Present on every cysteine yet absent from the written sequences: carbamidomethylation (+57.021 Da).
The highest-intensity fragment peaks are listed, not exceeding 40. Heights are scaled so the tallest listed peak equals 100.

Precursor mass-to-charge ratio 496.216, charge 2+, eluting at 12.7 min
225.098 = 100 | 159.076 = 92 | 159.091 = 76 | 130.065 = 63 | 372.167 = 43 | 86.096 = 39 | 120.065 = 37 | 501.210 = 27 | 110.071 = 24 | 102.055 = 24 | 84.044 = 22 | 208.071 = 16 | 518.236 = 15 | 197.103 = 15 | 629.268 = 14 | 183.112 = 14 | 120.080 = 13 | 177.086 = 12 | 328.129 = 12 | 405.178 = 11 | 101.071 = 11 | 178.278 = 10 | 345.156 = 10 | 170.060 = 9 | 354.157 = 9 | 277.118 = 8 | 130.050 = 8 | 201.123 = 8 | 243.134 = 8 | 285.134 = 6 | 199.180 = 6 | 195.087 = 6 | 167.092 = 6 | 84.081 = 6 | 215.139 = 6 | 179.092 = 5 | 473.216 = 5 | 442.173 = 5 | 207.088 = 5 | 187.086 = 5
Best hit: SHFEQWGT (firm)
Formula: C45H58N12O14; Matched intensity: 70%; Backbone bonds with an ion: 6 of 7; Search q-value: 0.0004; Termini: one end was not made by the enzyme; Order not shown by the fragments: S1-H2
Peak identities:
b2 225.098
y2-H2O 159.076
imm W 159.091
b3 372.167
y1 120.065
b4 501.210
imm H 110.071
y1-H2O 102.055
imm E-H2O 84.044
a2 197.103
b5 629.268
imm F 120.080
y2 177.086
internal FEQ 405.178
imm Q 101.071
y3-H2O 345.156
b3-H2O 354.157
internal FE 277.118
internal HF 285.134
y4-H2O 473.216
b2-H2O 207.088

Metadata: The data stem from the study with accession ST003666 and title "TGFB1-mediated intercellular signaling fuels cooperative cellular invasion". Source species: Homo sapiens. Recorded for this sample: material: conditioned medium; strain: follower subpopulation. Proteolytic enzyme: trypsin. Recorded with HCD fragmentation (instrument: Thermo Orbitrap Fusion Lumos Tribrid).